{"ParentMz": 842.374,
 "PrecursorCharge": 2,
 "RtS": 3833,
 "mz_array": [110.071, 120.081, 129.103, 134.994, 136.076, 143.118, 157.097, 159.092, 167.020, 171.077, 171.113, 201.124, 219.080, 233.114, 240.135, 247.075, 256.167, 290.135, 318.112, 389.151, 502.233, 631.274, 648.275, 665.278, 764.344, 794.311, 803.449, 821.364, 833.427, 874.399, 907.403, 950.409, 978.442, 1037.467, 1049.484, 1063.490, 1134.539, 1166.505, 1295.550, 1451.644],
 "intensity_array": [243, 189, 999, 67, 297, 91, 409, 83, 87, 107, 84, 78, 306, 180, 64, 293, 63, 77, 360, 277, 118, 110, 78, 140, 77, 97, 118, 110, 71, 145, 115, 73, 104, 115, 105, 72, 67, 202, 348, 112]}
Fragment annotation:
int VG-CO 129.103
Y immonium 136.076
int VG 157.097
a2 219.080
y2 233.114
b2 247.075
int AAL 256.167
y3 290.135
b3 318.112
b4 389.151
b5 502.233
b6 631.274
b11²⁺ 648.275
b8 874.399
b9 1037.467
b10 1166.505
b11 1295.550
b13 1451.644
Matches:
- DMAALEKDYEEVGVD - 99%
Chemical formula: C71H110N16O29S
Monoisotopic mass: 1682.7345 Da
Backbone bonds with an ion: 11 of 14
Precursor neutral mass: 1682.733 Da

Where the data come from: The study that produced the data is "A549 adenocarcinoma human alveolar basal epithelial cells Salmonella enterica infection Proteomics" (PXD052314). The study's record names Escherichia coli and Homo sapiens. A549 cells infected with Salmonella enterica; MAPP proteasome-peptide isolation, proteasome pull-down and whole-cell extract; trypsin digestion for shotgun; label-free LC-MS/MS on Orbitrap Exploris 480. The sample: strain: A549; material: cells. No digest: the peptides were measured without adding a protease. Instrument: Orbitrap Exploris 480 (fragmentation by HCD).